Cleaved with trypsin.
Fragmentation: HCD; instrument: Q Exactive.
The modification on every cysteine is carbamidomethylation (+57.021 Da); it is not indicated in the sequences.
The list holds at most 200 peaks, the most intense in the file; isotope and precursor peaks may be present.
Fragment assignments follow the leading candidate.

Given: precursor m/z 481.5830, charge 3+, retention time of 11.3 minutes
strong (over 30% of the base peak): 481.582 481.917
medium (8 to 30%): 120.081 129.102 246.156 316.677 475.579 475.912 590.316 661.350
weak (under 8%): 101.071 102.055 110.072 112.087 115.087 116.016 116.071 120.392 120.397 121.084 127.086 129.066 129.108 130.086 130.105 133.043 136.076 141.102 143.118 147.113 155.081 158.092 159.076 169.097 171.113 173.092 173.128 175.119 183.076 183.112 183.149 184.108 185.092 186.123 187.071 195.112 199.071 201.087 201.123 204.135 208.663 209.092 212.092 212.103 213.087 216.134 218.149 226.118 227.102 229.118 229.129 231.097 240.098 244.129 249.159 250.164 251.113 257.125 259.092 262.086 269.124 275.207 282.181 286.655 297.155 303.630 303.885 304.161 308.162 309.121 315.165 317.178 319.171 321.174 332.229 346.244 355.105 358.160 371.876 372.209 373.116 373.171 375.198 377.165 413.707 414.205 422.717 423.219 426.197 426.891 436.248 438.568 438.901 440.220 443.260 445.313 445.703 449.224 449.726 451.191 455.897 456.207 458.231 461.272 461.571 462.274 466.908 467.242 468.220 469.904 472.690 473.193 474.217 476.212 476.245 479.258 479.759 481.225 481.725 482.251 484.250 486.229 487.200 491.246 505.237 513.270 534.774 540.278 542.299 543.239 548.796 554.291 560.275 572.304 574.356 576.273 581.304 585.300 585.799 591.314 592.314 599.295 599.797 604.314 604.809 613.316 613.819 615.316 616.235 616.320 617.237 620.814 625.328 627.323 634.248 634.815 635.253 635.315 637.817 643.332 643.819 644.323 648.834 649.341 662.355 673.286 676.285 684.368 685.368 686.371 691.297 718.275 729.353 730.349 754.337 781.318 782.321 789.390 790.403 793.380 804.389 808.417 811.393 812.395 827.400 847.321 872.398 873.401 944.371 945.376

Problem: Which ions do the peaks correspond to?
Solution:
481.582,precursor³⁺
481.917,precursor³⁺+i
475.579,precursor-H2O³⁺
316.677,y5²⁺
475.912,precursor-H2O³⁺+i
246.156,y2
102.055,a1
599.295,b10²⁺
438.568,y11³⁺
422.717,y7²⁺
811.393,b7
175.119,y1
482.251,precursor³⁺+2i
613.316,y10-NH3²⁺
548.796,y9-NH3²⁺
476.245,precursor-H2O³⁺+2i
479.258,y8²⁺
173.092,a2
438.901,y11³⁺+i
468.220,b4-H2O
371.876,y9³⁺
648.834,y11-NH3²⁺
201.087,b2
317.178,y5²⁺+i
613.819,y10-NH3²⁺+i
581.304,b5-H2O
599.797,b10²⁺+i
112.087,imm R-NH3
183.076,b2-H2O
730.349,y6-NH3
372.209,y9³⁺+i
793.380,b7-H2O
479.759,y8²⁺+i
375.198,y3
812.395,b7+i
484.250,b8²⁺
634.815,b11²⁺
414.205,y7-NH3²⁺
486.229,b4
423.219,y7²⁺+i
158.092,y1-NH3
413.707,y7-H2O²⁺
827.400,y7-NH3
649.341,y11-NH3²⁺+i
635.315,b11²⁺+i
308.162,y5-NH3²⁺
534.774,b9²⁺
615.316,y5-NH3
229.129,y2-NH3
458.231,y4-H2O
616.320,y5-NH3+i

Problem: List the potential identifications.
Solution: EAERLPDRTEAR, 99%